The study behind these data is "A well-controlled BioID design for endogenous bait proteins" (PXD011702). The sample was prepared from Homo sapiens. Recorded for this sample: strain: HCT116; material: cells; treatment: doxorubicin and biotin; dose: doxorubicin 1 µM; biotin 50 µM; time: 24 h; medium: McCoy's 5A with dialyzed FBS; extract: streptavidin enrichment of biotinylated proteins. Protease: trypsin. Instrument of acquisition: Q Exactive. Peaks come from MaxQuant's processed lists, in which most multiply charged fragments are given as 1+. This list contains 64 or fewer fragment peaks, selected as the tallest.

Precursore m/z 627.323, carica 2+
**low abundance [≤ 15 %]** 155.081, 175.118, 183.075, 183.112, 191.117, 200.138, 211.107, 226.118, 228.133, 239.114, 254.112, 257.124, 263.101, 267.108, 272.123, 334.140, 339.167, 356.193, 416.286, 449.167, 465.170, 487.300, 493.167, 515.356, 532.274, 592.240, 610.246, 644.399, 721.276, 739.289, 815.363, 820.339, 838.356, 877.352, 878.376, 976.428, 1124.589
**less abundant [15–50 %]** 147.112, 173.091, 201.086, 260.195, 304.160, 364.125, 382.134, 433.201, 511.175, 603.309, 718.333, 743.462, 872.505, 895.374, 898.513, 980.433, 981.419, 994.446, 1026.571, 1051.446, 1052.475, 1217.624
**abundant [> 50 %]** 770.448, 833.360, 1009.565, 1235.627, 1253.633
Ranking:
1. EDHEVEVGVLK (near certain)
Modified residues: none | Molecular formula: C54H88N14O20 | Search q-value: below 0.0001
Peak annotations:
y1: 147.112
y2: 260.195
b3-H2O: 364.125
b3: 382.134
y4: 416.286
b4-H2O: 493.167
b4: 511.175
y5: 515.356
b5-H2O: 592.240
b5: 610.246
y6: 644.399
b6-H2O: 721.276
b6: 739.289
y7: 743.462
b7-H2O: 820.339
b7: 838.356
y8: 872.505
b8: 895.374
b9-H2O: 976.428
b9: 994.446
y9: 1009.565
y10: 1124.589
parent: 1253.633